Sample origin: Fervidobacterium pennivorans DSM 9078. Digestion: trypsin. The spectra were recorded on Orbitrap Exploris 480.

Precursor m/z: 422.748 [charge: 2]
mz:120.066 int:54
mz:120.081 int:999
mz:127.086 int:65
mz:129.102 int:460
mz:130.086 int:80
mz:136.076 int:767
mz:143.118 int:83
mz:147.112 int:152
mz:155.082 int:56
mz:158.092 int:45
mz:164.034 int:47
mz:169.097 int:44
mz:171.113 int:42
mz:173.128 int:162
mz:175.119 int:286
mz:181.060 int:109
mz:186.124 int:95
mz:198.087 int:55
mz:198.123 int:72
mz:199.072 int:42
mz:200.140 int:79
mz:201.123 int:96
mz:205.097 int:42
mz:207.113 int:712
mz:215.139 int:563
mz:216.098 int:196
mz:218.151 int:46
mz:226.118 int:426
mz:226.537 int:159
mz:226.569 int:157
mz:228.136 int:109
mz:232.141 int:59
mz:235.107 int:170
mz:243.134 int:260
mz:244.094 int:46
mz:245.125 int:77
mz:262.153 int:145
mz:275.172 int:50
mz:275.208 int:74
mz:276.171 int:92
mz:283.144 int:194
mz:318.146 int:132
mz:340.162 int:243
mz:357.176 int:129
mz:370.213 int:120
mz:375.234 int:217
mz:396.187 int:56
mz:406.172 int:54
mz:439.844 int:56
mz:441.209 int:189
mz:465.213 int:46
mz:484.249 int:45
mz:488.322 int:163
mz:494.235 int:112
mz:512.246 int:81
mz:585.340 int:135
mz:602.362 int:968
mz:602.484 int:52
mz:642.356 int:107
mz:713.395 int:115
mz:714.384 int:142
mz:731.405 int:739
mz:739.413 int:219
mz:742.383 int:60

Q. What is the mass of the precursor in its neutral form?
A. The neutral mass is 843.481 Da, from (m/z − 1.00728) × 2.

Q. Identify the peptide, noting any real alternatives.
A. IENLLSR [0.98]

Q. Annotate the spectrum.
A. y1 at 175.119, y2 at 262.153, y3 at 375.234, y4 at 488.322, y5 at 602.362, y6 at 731.405, b2 at 243.134, b3 at 357.176, y1-NH3 at 158.092, y2-NH3 at 245.125, y5-NH3 at 585.340, y6-H2O at 713.395, y6-NH3 at 714.384, a2 at 215.139

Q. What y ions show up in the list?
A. y1, y2, y3, y4, y5 and y6.

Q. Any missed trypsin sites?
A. None present.

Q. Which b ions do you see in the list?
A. b2 and b3.

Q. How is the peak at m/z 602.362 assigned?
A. m/z 602.362 is due to y5, that is, the last 5 residues (NLLSR), charge 1+.